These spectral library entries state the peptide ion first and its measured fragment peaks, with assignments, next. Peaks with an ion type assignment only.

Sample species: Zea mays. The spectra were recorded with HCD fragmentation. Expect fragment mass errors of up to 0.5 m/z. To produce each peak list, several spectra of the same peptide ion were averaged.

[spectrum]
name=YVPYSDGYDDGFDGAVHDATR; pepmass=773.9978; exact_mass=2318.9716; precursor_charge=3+
#m/z | intensity | annotation
235.1 | 920 | a2
300.3 | 262 | y5++
413.9 | 294 | y8++
462.3 | 533 | y4
582.4 | 88 | y5-NH3 or a5
599.4 | 981 | y5
679.5 | 89 | y13-H2O++
686.8 | 622 | y19+++
688.5 | 292 | y13++
698.5 | 452 | y6
699.5 | 109 | y6 isotope
769.7 | 246 | y7 or y14++
798.5 | 689 | y15++
826.5 | 903 | y8
827.5 | 240 | y8 isotope
899.6 | 1000 | y17++
941.5 | 528 | y9
942.5 | 211 | y9 isotope
981.1 | 426 | y18++
1029.7 | 631 | y19++
1145.6 | 438 | y11
1146.6 | 214 | y11 isotope
1232.5 | 114 | b11
1260.6 | 242 | y12
1261.6 | 163 | y12 isotope
1375.7 | 245 | y13
1376.7 | 144 | y13 isotope
Posterior probability: 0.99

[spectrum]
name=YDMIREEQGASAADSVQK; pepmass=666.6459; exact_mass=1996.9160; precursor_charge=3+
#m/z | intensity | annotation
136.0 | 1000 | immonium Y
147.1 | 227 | y1
251.2 | 273 | a2
257.2 | 210 | y2-H2O
258.2 | 396 | y2-NH3
275.2 | 213 | y2
279.2 | 385 | b2
374.3 | 127 | y3
410.3 | 132 | b3
461.4 | 359 | y4
462.3 | 111 | y4 isotope
576.3 | 323 | y5
647.5 | 613 | y6
648.5 | 173 | y6 isotope
679.4 | 109 | b5
718.5 | 406 | y7
719.5 | 124 | y7 isotope
738.7 | 196 | y14++
787.5 | 206 | y8-H2O
795.1 | 214 | y15++
805.5 | 702 | y8
806.5 | 224 | y8 isotope
860.6 | 538 | y16++
876.5 | 119 | y9
926.7 | 245 | b17++
933.6 | 256 | y10
937.5 | 236 | b7
1065.5 | 161 | b8
1122.6 | 231 | b9
1193.6 | 170 | b10
Posterior probability: 0.99

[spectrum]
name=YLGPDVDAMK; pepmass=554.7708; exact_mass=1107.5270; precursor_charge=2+
#m/z | intensity | annotation
129.3 | 420 | y1-H2O
147.1 | 172 | y1
249.2 | 866 | a2
261.1 | 154 | y2-NH3
277.2 | 163 | b2
349.3 | 104 | y3
388.3 | 158 | y7++
416.9 | 74 | y8++
464.3 | 181 | y4
563.3 | 148 | y5
678.4 | 158 | y6
775.5 | 138 | y7
832.5 | 1000 | y8
833.5 | 253 | y8 isotope
945.6 | 126 | y9
Posterior probability: 0.99